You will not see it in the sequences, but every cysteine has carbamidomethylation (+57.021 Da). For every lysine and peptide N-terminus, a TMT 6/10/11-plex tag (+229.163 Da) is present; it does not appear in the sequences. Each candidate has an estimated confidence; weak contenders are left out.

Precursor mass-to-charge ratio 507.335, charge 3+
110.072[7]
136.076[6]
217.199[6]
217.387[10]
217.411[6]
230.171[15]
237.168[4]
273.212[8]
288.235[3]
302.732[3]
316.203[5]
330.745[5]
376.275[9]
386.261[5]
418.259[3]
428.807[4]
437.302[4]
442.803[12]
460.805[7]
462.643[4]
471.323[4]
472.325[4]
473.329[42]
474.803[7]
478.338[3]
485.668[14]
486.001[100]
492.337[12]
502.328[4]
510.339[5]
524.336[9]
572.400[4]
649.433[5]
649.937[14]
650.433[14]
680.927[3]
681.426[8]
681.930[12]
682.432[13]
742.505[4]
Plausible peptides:
1. KTM[Oxidation]LVPK [0.99]
Formula: C61[13C]12H129N12[15N]3O16S
Calculated mass: 1518.9776 Da
Bond coverage: 4 of 6
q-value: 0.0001
Organism: Rattus norvegicus
Measured neutral mass: 1518.983 Da
Residues the ladder does not order: K1-M3
Identified fragments:
cleaved tag: 230.171
y2 2+: 237.168
y1: 376.275
b3 2+: 418.259
y2: 473.329
b4 2+: 474.803
precursor-CH4SO 3+: 486.001
b5 2+: 524.336
y3: 572.400

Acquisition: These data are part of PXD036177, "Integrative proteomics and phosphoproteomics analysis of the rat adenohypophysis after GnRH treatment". The specimen is from Rattus norvegicus. The sample: material: adenohypophysis; multiplexed conditions: negative control and GnRH (gonadorelin) treated. Digested with trypsin. Measured on Q Exactive HF (HCD).